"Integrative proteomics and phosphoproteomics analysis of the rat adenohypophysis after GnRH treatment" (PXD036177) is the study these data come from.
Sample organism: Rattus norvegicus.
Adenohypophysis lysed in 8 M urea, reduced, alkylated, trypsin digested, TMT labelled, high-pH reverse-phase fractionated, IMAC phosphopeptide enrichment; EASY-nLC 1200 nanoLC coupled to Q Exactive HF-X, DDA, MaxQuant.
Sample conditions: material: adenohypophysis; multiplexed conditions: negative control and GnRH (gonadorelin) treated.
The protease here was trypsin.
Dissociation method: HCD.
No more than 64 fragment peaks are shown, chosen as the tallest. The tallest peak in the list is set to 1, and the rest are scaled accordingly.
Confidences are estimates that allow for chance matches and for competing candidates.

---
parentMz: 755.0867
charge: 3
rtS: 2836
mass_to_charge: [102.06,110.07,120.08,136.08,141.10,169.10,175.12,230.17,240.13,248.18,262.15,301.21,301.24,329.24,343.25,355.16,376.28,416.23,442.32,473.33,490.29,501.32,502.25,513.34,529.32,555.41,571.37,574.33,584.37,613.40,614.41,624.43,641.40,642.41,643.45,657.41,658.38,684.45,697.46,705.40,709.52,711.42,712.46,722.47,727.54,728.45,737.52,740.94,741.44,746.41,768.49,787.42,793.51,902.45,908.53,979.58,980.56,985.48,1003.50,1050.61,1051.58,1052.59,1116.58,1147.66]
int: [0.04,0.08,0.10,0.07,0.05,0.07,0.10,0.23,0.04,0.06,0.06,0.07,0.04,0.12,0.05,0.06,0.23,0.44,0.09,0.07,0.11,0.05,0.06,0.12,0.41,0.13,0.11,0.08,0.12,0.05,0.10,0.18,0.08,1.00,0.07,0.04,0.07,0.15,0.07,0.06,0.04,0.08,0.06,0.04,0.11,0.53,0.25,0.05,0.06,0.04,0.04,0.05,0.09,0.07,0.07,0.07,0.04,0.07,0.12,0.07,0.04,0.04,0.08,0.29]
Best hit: [TMT6plex]-M[Oxidation]LPAEDTLPAADAALILHR
Estimated confidence: high
Could also be: nothing close
Mods: a TMT 6/10/11-plex tag on the N-terminus and oxidation on M1
Chemical formula: C97[13C]4H168N25[15N]O30S
Explained intensity: 23%
Bond coverage: 12 of 18
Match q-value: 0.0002
Source protein: Alpha-mannosidase (Man2a2, A0A0G2JWG1)
Species: Rattus norvegicus
Neutral mass: 2262.238 Da
Interpreted peaks: 1147.66 is y11, 230.17 is whole tag, 1003.50 is b7, 490.29 is b2, 175.12 is y1, 793.51 is y7, 1116.58 is b8, 110.07 is H immonium, 574.33 is y11^2, 979.58 is y9, 908.53 is y8, 1050.61 is y10, 658.38 is b4, 902.45 is b6, 985.48 is b7-H2O, 787.42 is b5, 722.47 is y6, 102.06 is E immonium, 1052.59 is b8-CH4SO